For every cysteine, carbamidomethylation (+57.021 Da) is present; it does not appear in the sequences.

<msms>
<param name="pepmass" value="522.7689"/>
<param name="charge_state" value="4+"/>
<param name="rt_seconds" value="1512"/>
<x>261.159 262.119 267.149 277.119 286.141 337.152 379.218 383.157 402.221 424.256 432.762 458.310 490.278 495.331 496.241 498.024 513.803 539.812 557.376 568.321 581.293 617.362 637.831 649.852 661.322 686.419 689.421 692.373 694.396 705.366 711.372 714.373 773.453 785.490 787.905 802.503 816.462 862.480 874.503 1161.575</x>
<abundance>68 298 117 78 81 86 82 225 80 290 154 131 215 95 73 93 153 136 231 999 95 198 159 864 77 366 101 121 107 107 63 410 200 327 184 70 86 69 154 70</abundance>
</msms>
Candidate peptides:
* EVGDLFEYGVDRPVTVHR (fairly high)
Modifications: none
Molecular formula: C93H142N26O29
Precursor error: +1.4 ppm
Bonds covered: 8 of 17
Neutral mass: 2087.046 Da
Stretches of unproven order: E1-G3, D4-L5, R12-R18
Peaks accounted for: 261.159: internal LF, 277.119: internal FE, 286.141: b(3), 379.218: y(10) 3+, 383.157: b(4)-H2O, 432.762: y(7) 2+, 490.278: y(8) 2+, 496.241: b(5)-H2O, 539.812: y(9) 2+, 568.321: y(10) 2+, 649.852: y(11) 2+, 661.322: b(6), 705.366: y(12)-H2O 2+, 714.373: y(12) 2+, 787.905: y(13) 2+

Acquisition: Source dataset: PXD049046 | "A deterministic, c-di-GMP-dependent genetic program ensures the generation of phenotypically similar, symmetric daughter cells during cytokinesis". Biological source: Myxococcus xanthus. The sample: material: cells; treatment: biotin 100 µM and cephalexin 35 µg/ml; time: 4 h; medium: 1% CTT liquid medium; extract: streptavidin enrichment of biotinylated proteins, on-bead tryptic digest. The peptides come from proteins digested with trypsin. Mass spectrometer: Orbitrap Exploris 480. Fragmentation method: HCD.